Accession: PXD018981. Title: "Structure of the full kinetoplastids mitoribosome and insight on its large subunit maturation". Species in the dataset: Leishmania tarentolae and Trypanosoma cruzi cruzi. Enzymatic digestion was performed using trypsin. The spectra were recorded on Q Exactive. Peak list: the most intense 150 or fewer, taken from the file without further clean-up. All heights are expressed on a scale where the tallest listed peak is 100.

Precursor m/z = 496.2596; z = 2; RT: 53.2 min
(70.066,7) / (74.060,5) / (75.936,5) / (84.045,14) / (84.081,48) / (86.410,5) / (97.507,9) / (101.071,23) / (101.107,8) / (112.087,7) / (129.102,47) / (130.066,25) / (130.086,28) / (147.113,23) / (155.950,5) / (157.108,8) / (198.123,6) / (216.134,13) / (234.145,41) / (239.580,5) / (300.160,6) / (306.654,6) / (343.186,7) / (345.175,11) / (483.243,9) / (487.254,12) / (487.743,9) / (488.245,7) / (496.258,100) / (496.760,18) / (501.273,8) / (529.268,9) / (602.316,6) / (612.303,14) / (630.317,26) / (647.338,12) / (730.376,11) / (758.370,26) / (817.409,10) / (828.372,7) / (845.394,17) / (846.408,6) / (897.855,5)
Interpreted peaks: y1 +K at 147.113, y2 +S at 234.145, b2 +RW at 343.186, b3 +W at 529.268, b4 +T at 630.317, b5 +Q at 758.370, b6 +S at 845.394, y1-H2O at 129.102, y1-NH3 at 130.086, y2-H2O at 216.134, y3-NH3 at 345.175, y6-H2O at 817.409, b4-H2O at 612.303, b4-H2O++ at 306.654, b6-NH3 at 828.372, a3 at 501.273, a4 at 602.316, a5 at 730.376, precursor-H2O++ at 487.254, precursor-NH3++ at 487.743, precursor++ at 496.258, imm T at 74.060, imm Q-NH3 at 84.045, imm K-NH3 at 84.081, imm Q at 101.071, imm K at 101.107, imm R-NH3 at 112.087, precursor-NH3++ isotope at 488.245, precursor++ isotope at 496.760
Peptide call: RWWTQSK, 95%
Mass error: +1.1 ppm
Intensity explained: 83%
Backbone bonds with an ion: 5 of 6
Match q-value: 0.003
Measured neutral mass: 990.505 Da